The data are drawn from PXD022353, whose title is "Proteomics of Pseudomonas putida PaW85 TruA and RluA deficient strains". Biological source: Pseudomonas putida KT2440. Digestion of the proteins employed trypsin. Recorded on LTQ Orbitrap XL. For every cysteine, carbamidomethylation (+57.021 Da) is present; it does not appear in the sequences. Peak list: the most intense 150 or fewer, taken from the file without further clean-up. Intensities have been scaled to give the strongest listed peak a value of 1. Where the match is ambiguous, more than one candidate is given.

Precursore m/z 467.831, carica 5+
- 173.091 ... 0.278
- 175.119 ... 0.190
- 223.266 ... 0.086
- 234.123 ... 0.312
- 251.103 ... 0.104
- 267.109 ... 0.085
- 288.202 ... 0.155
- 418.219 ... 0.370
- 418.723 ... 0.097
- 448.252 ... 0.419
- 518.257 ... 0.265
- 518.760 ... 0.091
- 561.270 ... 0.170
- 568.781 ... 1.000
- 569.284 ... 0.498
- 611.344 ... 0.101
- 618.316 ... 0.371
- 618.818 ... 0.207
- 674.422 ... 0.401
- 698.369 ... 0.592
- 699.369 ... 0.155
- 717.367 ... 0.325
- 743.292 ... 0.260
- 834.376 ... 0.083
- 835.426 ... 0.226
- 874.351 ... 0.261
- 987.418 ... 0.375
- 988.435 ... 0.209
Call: AEEHFEMLLVTAEHSWHLR (very strong, 99%)
Modifications: none
Chemical formula: C105H155N29O30S
Calculated monoisotopic mass: 2334.1215 Da
Share of listed intensity explained: 73%
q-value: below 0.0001
Protein match: Pyridoxal kinase PdxY (pdxY, Q88C26)
Order taken from the database: A1-E6, A12-E13, W16-H17
Identified fragments: a_2 173.091 | y_1 175.119 | int. EH 267.109 | y_2 288.202 | y_6^2 418.219 | y_6^2 M+1 418.723 | y_8^2 518.257 | y_8^2 M+1 518.760 | y_9^2 568.781 | y_9^2 M+1 569.284 | y_4 611.344 | y_10^2 618.316 | y_10^2 M+1 618.818 | y_5 698.369 | y_5 M+1 699.369 | b_6 743.292 | y_6 835.426 | b_7 874.351 | b_8 987.418